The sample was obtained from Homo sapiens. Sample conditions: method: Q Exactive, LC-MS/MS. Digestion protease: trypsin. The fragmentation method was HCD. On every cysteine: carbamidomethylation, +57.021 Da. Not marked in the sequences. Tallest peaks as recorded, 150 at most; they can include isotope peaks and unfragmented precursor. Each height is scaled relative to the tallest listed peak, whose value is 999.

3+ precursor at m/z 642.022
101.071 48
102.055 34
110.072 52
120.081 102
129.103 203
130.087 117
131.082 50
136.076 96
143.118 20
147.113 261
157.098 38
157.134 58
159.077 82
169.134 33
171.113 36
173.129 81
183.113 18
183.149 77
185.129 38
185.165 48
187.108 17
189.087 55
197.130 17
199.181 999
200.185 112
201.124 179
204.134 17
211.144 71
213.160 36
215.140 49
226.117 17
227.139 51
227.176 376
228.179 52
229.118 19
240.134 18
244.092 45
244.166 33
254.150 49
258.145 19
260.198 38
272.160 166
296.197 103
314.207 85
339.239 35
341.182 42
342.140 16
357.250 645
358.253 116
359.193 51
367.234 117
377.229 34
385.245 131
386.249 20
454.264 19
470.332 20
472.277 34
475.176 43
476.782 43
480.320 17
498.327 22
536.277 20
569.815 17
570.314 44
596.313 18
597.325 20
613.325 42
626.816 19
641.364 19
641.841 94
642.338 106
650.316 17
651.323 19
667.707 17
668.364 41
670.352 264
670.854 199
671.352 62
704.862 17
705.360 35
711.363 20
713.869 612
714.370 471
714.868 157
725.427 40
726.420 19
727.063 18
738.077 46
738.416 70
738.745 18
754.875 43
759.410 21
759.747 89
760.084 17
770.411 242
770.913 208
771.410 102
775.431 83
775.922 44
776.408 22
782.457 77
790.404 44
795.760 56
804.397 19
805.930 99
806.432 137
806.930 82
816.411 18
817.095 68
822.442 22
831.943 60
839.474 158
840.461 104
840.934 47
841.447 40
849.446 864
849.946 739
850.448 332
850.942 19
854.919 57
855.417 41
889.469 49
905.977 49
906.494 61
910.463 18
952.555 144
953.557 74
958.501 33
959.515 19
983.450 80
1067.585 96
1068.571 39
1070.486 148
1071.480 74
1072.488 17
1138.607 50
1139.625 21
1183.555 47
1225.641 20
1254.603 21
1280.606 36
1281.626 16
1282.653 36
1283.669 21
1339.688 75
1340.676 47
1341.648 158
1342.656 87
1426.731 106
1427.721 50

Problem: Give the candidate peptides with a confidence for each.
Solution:
#1 IISALSGGSADLGGPRDPLK 0.99

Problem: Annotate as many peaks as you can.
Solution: y1 = 147.113 | y2 = 260.198 | y3 = 357.250 | y4 = 472.277 | y6 = 725.427 | y7 = 782.457 | y8 = 839.474 | y9 = 952.555 | y9^2 = 476.782 | y10 = 1067.585 | y11^2 = 569.815 | y12 = 1225.641 | y12^2 = 613.325 | y14 = 1339.688 | y14^2 = 670.352 | y15 = 1426.731 | y15^2 = 713.869 | y16^2 = 770.411 | y17^2 = 805.930 | y18^2 = 849.446 | y19^2 = 905.977 | b2 = 227.176 | b3 = 314.207 | b4 = 385.245 | b5 = 498.327 | b19^2 = 889.469 | y1-H2O = 129.103 | y1-NH3 = 130.087 | y3-H2O = 339.239 | y4-H2O = 454.264 | y8-NH3 = 822.442 | y15-H2O^2 = 704.862 | y15-NH3^2 = 705.360 | y18-NH3^2 = 840.934 | b3-H2O = 296.197 | b4-H2O = 367.234 | b5-H2O = 480.320 | a2 = 199.181 | a5 = 470.332 | internal SA-CO = 131.082 | internal LG-CO = 143.118 | internal AL-CO = 157.134 | internal SA = 159.077 | internal LG = 171.113 | internal IS-CO = 173.129 | internal IS-H2O = 183.113 | internal PL-CO = 183.149 | internal AL = 185.129 | internal IS = 201.124 | internal PL = 211.144 | internal DL = 229.118 | internal LSG-H2O = 240.134 | internal ISA-H2O = 254.150 | internal LSG = 258.145 | internal ISA = 272.160 | internal SALS = 359.193 | a2 iso1 = 200.185 | b2 iso1 = 228.179 | y3 iso1 = 358.253 | b4 iso1 = 386.249 | y14^2 iso1 = 670.854 | y14^2 iso2 = 671.352 | y15^2 iso1 = 714.370 | y15^2 iso2 = 714.868 | y16^2 iso1 = 770.913 | y16^2 iso2 = 771.410 | y17^2 iso1 = 806.432 | y17^2 iso2 = 806.930 | y18^2 iso1 = 849.946 | y18^2 iso2 = 850.448 | y18^2 iso3 = 850.942 | y9 iso1 = 953.557